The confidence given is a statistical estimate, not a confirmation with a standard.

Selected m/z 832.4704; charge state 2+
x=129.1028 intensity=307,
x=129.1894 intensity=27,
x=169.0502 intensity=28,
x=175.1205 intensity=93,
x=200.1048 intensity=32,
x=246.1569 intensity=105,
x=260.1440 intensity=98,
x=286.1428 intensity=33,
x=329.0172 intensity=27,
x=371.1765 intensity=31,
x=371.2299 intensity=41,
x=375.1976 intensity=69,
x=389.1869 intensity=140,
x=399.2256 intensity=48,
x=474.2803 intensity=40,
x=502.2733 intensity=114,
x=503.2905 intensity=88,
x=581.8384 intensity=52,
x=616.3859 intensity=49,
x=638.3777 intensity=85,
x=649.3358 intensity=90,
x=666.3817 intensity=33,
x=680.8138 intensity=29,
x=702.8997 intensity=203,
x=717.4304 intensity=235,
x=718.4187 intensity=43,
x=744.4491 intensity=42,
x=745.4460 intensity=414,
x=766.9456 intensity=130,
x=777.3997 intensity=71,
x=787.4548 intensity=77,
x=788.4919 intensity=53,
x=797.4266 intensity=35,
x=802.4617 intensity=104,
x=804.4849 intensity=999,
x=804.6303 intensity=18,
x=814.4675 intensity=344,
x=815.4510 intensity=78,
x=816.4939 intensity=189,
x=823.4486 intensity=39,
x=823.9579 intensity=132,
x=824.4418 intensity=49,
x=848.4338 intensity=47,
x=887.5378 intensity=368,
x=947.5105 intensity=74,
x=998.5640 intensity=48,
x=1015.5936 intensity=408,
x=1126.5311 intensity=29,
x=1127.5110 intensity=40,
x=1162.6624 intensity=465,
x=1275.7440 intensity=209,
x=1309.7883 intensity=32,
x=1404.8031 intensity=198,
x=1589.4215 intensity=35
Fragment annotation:
| m/z | ion |
|---|---|
| 175.1205 | y1+ +R |
| 246.1569 | y2+ +A |
| 375.1976 | y3+ +E |
| 503.2905 | y4+ +K |
| 616.3859 | y5+ +I |
| 717.4304 | y6+ +T |
| 816.4939 | y7+ +V |
| 887.5378 | y8+ +A |
| 1015.5936 | y9+ +Q |
| 1162.6624 | y10+ +F |
| 581.8384 | y10++ |
| 1275.7440 | y11+ +L |
| 638.3777 | y11++ |
| 1404.8031 | y12+ +E |
| 702.8997 | y12++ |
| 766.9456 | y13++ +K |
| 260.1440 | b2+ +MK |
| 389.1869 | b3+ +E |
| 502.2733 | b4+ +L |
| 649.3358 | b5+ +F |
| 777.3997 | b6+ +Q |
| 848.4338 | b7+ +A |
| 947.5105 | b8+ +V |
| 998.5640 | y9-NH3+ |
| 371.1765 | b3-H2O+ |
| 474.2803 | a4+ |
| 823.4486 | parent-H2O++ |
| 823.9579 | parent-NH3++ |
| 200.1048 | int(QA) |
| 371.2299 | int(KEL) |
Best candidate: MKELFQAVTIKEAR
Match confidence: very strong, 99%
Chemical formula: C74H126N20O21S
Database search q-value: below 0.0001
From protein: Molybdopterin molybdenumtransferase (SAMN02745219_01156, A0A1M6E9V3)
Location: 1-14
Measured neutral mass: 1662.926 Da

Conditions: Species of origin: Desulfofundulus sp. TPOSR. The peptides result from digestion with trypsin. Acquisition: HCD on Orbitrap Exploris 480.